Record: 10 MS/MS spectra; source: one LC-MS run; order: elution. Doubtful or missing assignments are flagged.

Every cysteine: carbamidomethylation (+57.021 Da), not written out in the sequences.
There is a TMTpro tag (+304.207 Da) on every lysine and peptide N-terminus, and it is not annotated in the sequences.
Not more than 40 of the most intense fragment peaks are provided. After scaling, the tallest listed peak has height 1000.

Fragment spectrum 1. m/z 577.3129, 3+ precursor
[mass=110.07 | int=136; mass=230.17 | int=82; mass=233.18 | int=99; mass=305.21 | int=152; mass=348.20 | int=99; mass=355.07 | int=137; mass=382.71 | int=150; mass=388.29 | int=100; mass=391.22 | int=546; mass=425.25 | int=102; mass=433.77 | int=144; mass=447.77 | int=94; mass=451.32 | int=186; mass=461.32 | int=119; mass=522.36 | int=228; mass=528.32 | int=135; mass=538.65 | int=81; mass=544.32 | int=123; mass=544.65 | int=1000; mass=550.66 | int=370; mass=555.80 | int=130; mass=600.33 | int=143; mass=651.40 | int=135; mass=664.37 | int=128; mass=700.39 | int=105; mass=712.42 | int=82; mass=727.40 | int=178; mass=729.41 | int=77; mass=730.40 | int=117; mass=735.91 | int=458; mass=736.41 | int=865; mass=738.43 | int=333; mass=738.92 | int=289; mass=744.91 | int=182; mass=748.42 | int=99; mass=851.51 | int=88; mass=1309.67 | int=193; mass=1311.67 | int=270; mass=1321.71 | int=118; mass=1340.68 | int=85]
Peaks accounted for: 110.07: immonium H, 305.21: intact tag, 348.20: b3-NH3²⁺, 391.22: b4-H3PO4²⁺, 447.77: b5-H3PO4²⁺, 451.32: y1, 461.32: b1, 522.36: y2, 544.65: precursor-H3PO4³⁺, 555.80: b7-H3PO4²⁺, 651.40: y3, 712.42: b3, 738.43: y4, 851.51: y5
Assignment: RHNS(+79.97)ISEAK - confident
Modifications: phosphorylation on S4
Calculated mass: 1728.9169 Da
Species: Homo sapiens

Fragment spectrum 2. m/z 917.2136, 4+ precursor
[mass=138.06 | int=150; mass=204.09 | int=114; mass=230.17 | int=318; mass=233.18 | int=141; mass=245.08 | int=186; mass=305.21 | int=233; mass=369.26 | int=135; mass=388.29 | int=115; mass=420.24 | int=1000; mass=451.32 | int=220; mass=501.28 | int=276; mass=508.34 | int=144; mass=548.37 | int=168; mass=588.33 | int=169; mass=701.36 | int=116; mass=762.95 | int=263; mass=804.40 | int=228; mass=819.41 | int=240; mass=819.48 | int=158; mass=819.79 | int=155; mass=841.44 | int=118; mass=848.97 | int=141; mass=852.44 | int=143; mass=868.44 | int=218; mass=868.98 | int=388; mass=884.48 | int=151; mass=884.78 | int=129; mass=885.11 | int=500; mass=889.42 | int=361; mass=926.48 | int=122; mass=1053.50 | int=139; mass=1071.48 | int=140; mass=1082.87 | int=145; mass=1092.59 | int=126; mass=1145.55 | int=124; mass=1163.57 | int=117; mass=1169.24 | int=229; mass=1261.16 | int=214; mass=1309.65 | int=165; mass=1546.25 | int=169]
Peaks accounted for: 305.21: intact tag, 420.24: b1, 451.32: y1, 508.34: y2, 588.33: b3, 762.95: y8²⁺, 848.97: y10²⁺, 889.42: b6, 926.48: y20³⁺, 1053.50: b24³⁺, 1071.48: b18²⁺, 1082.87: y25³⁺, 1092.59: y7, 1145.55: b9, 1261.16: y17²⁺
Assignment: DPAEGDGAQPEETPRDGDKPEETQGK - probable
Modifications: only the fixed ones
Calculated mass: 3664.8274 Da
Species: Homo sapiens

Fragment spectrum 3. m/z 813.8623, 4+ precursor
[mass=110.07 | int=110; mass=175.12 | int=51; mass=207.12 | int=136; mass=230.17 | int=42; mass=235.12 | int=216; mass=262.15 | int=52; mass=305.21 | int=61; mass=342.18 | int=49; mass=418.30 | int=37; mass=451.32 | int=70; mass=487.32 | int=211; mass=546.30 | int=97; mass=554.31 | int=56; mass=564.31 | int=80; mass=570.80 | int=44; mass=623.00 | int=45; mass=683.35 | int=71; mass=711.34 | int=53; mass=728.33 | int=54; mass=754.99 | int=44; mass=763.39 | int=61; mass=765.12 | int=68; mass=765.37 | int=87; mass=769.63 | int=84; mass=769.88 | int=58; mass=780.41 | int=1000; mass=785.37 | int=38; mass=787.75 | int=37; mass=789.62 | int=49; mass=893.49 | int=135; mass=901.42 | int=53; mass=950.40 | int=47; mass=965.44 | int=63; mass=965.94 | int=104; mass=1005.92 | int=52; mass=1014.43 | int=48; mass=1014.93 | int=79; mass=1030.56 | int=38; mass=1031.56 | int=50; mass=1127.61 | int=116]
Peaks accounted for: 110.07: immonium H, 175.12: y1, 207.12: internal PH-CO, 235.12: internal PH, 305.21: intact tag, 342.18: y6²⁺, 418.30: b1, 487.32: b2-H3PO4, 546.30: y5, 564.31: y10²⁺, 683.35: y6, 763.39: y7-NH3, 780.41: y7, 893.49: y8, 1014.43: b15-H3PO4²⁺, 1014.93: b15-H3PO4²⁺ iso1, 1030.56: y9, 1127.61: y10
Assignment: LS(+79.97)PERSSDS(+79.97)ESNENEPHLPHGVSQR - unlikely or LS(+79.97)PERSSDSES(+79.97)NENEPHLPHGVSQR - unlikely or LS(+79.97)PERSS(+79.97)DSESNENEPHLPHGVSQR - unlikely or LS(+79.97)PERS(+79.97)SDSESNENEPHLPHGVSQR - unlikely
Species: Homo sapiens

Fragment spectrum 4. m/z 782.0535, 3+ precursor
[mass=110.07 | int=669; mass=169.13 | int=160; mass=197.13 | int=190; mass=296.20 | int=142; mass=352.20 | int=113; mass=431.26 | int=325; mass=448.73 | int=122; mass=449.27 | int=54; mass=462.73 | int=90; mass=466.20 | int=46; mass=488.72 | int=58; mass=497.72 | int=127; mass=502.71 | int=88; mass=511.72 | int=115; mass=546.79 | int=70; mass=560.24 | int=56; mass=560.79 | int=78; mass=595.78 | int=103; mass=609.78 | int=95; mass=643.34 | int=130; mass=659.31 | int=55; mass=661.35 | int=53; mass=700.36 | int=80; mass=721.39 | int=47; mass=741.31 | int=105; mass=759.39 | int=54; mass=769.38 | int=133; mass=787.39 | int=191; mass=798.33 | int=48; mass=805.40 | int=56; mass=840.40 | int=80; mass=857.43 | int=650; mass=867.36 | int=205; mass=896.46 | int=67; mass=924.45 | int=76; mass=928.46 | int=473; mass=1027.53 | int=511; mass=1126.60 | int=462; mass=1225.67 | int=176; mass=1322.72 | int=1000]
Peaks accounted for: 110.07: immonium H, 169.13: internal PV-CO, 197.13: internal PV, 296.20: internal PVV, 352.20: y3-NH3, 431.26: b2-H3PO4, 462.73: b7-H3PO4²⁺, 502.71: b7-H2O²⁺, 511.72: b7²⁺, 560.24: b8²⁺, 560.79: b9-H3PO4²⁺, 609.78: b9²⁺, 643.34: b4-H3PO4, 659.31: b10²⁺, 700.36: b5-H3PO4, 741.31: b4, 787.39: b6-H3PO4, 798.33: b5, 840.40: y8-NH3, 857.43: y8, 867.36: b6-H2O, 924.45: b7-H3PO4, 928.46: y9, 1027.53: y10, 1126.60: y11, 1225.67: y12, 1322.72: y13
Assignment: GS(+79.97)PDGSHPVVVAPYNGGPPR - confident
Modifications: phosphorylation on S2
Calculated mass: 2343.1334 Da
Species: Homo sapiens

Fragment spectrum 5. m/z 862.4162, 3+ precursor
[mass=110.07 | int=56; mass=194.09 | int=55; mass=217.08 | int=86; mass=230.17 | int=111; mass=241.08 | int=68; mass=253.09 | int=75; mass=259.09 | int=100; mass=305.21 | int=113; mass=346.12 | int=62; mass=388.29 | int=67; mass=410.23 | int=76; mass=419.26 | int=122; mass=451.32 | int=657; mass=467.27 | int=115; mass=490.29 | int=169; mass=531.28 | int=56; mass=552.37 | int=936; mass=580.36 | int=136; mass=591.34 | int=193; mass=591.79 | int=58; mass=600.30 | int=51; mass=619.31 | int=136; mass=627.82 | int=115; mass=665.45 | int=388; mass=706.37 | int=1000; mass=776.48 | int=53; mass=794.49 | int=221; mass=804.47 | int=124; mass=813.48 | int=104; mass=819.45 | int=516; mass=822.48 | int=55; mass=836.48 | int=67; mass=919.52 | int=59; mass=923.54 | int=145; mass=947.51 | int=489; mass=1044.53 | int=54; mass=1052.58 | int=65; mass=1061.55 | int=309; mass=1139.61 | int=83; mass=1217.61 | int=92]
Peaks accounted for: 217.08: internal TD, 241.08: internal EE-H2O, 259.09: internal EE, 305.21: intact tag, 346.12: internal SEE, 419.26: b1, 451.32: y1, 490.29: b2, 552.37: y2, 591.34: b3, 665.45: y3, 706.37: b4, 776.48: y4-H2O, 794.49: y4, 819.45: b5, 919.52: a6, 923.54: y5, 947.51: b6, 1044.53: b7-NH3, 1052.58: y6, 1061.55: b7, 1139.61: y7, 1217.61: b9-H3PO4
Assignment: NATDLQNSS(+79.97)MSEEELTK - likely or NATDLQNS(+79.97)SMSEEELTK - unlikely
Species: Homo sapiens

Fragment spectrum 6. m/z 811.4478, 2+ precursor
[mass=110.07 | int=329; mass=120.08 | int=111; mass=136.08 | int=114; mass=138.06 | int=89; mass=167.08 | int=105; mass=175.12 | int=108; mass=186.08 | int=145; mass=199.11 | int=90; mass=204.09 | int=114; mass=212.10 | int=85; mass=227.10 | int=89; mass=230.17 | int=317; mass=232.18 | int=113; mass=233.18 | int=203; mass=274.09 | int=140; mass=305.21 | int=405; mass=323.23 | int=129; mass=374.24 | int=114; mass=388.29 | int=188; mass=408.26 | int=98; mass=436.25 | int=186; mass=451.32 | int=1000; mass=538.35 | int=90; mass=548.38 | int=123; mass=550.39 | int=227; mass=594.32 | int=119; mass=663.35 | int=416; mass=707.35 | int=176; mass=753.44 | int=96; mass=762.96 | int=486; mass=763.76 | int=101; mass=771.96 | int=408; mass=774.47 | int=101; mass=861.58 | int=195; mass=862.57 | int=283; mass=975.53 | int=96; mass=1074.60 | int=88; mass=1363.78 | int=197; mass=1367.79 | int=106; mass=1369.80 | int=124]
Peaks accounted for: 305.21: intact tag, 408.26: a1, 436.25: b1, 451.32: y1, 550.39: y2, 594.32: b3, 663.35: b4-H3PO4, 861.58: y5
Assignment: MTGS(+79.97)PTLVK - confident
Modifications: phosphorylation on S4
Calculated mass: 1620.8807 Da
Species: Homo sapiens

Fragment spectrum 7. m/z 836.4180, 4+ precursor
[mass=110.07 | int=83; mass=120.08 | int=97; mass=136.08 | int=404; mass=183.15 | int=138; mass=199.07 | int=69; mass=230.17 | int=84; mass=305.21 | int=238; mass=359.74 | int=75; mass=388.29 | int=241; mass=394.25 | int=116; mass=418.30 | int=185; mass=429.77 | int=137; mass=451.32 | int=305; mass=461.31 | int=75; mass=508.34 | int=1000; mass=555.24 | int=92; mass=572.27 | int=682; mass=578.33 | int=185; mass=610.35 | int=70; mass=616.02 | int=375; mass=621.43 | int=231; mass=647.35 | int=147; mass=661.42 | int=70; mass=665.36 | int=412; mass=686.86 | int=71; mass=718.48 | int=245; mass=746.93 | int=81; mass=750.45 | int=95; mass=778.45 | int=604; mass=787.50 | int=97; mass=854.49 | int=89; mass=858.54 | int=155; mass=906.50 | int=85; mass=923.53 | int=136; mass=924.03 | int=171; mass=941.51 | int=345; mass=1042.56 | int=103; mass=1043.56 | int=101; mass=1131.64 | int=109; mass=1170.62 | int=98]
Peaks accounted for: 136.08: immonium Y, 305.21: intact tag, 359.74: y4²⁺, 394.25: y5-H3PO4²⁺, 418.30: b1, 429.77: y6-H3PO4²⁺, 451.32: y1, 508.34: y2, 578.33: b2, 621.43: y3, 647.35: b3-H2O, 665.36: b3, 718.48: y4, 750.45: a4, 778.45: b4, 787.50: y5-H3PO4, 858.54: y6-H3PO4, 941.51: b5, 1042.56: b6, 1131.64: y9-H3PO4, 1170.62: b7
Assignment: ICSIYTQSGENSLVQEGSEAS(+79.97)PIGK - confident
Modifications: phosphorylation on S21
Calculated mass: 3341.6347 Da
Species: Homo sapiens

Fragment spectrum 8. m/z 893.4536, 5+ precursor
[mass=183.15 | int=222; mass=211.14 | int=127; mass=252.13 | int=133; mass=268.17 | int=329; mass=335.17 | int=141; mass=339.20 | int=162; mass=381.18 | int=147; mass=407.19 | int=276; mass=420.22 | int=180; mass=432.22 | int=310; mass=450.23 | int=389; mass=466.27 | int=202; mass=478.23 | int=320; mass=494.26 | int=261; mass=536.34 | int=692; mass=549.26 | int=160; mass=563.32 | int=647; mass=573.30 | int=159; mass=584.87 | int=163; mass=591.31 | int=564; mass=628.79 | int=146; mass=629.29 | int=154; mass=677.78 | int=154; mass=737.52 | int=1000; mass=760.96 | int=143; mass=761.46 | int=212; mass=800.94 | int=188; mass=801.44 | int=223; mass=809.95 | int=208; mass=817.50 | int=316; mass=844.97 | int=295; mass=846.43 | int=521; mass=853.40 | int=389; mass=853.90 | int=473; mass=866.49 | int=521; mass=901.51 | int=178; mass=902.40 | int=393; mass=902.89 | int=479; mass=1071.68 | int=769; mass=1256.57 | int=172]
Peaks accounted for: 183.15: internal LP-CO, 211.14: internal LP, 252.13: internal PPG, 268.17: internal PLG, 339.20: internal PLGA, 381.18: internal PPDA, 407.19: internal PPPD, 420.22: y4, 450.23: internal PPPSA, 466.27: internal PPSAL, 478.23: internal PPPDA, 494.26: internal PPDAL, 536.34: b5-H3PO4²⁺, 549.26: y5, 563.32: internal PPPSAL, 584.87: b6-H3PO4²⁺, 591.31: internal PPPDAL, 628.79: y12-H3PO4²⁺, 629.29: y12-H3PO4²⁺ iso1, 677.78: y12²⁺, 737.52: b1, 760.96: b10-H3PO4²⁺, 761.46: b10-H3PO4²⁺ iso1, 800.94: b10-H2O²⁺, 801.44: b10-H2O²⁺ iso1, 809.95: b10²⁺, 817.50: b11-H3PO4²⁺, 846.43: y8, 853.40: y17-H3PO4²⁺, 853.90: y17-H3PO4²⁺ iso1, 866.49: b11²⁺, 902.40: y17²⁺, 902.89: y17²⁺ iso1, 1071.68: b5-H3PO4, 1256.57: y12-H3PO4
Assignment: KPPGT(+79.97)PPPSALPLGAPPPDALPPGPTPEDS(+79.97)PSLETGSR - probable
Modifications: phosphorylation on T5 and phosphorylation on S30
Calculated mass: 4462.2360 Da
Species: Homo sapiens

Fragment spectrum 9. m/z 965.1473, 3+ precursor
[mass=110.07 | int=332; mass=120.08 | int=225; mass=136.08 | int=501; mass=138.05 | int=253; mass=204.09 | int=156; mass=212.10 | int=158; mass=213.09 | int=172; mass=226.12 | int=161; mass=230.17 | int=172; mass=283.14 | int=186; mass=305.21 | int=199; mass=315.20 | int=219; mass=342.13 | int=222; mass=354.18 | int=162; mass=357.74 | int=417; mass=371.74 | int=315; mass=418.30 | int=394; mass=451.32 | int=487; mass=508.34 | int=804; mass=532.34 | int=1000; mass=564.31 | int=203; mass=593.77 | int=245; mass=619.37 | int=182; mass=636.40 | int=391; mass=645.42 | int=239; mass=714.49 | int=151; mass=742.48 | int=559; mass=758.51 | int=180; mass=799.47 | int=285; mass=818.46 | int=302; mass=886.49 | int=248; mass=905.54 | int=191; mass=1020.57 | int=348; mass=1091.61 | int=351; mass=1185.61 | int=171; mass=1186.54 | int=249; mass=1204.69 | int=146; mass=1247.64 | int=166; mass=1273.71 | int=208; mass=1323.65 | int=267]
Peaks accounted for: 136.08: immonium Y, 212.10: internal NP, 305.21: intact tag, 418.30: b1, 451.32: y1, 508.34: y2, 532.34: b2, 619.37: y3-NH3, 636.40: y3, 714.49: a4, 742.48: b4, 799.47: y4, 886.49: y5, 905.54: b5, 1020.57: b6, 1091.61: b7, 1185.61: y8, 1204.69: b8, 1273.71: b9-H2O
Assignment: INPIYDALSYSS(+79.97)PSDSYQGK - possible or INPIYDALS(+79.97)YSSPSDSYQGK - unlikely or INPIYDALSYS(+79.97)SPSDSYQGK - unlikely
Species: Homo sapiens

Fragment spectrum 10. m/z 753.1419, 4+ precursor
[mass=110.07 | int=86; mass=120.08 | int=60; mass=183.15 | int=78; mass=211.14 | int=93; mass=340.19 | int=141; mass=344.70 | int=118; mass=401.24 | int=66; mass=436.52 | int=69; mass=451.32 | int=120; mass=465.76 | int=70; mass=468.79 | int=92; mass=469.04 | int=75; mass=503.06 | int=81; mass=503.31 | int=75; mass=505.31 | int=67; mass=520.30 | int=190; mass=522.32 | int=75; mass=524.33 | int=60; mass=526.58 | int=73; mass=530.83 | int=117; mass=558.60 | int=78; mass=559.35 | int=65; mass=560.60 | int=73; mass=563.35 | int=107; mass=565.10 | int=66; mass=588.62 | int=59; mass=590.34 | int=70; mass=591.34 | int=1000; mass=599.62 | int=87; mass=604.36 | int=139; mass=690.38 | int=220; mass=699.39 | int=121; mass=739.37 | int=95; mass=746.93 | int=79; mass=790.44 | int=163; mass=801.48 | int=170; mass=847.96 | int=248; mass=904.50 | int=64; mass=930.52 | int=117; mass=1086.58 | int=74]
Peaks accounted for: 120.08: immonium F, 183.15: internal PL-CO, 211.14: internal PL, 340.19: internal PLE, 451.32: y1, 520.30: b2, 563.35: a3, 591.34: b3, 604.36: y8-H3PO4²⁺, 690.38: y10-H3PO4²⁺, 739.37: y10²⁺, 746.93: y11-H3PO4²⁺, 790.44: y12-H3PO4²⁺, 801.48: b5, 847.96: y13-H3PO4²⁺, 904.50: y14-H3PO4²⁺, 930.52: b6, 1086.58: b8-H2O
Assignment: SQAPLESSLDSLGDVFLDS(+79.97)GRK - confident
Modifications: phosphorylation on S19
Calculated mass: 3008.5353 Da
Species: Homo sapiens

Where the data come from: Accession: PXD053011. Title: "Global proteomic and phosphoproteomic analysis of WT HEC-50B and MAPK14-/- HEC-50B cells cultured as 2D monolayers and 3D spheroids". Source organism: Homo sapiens. Recorded for this sample: strain: HEC-50B; material: cells; time: 12 days culture; extract: phosphopeptides (Fe-NTA enrichment); mixed conditions: wild type and MAPK14 knockout, 2D monolayer and 3D spheroid; fraction: 4. The digest was prepared with trypsin. Acquisition details: instrument Orbitrap Exploris 480, fragmentation HCD.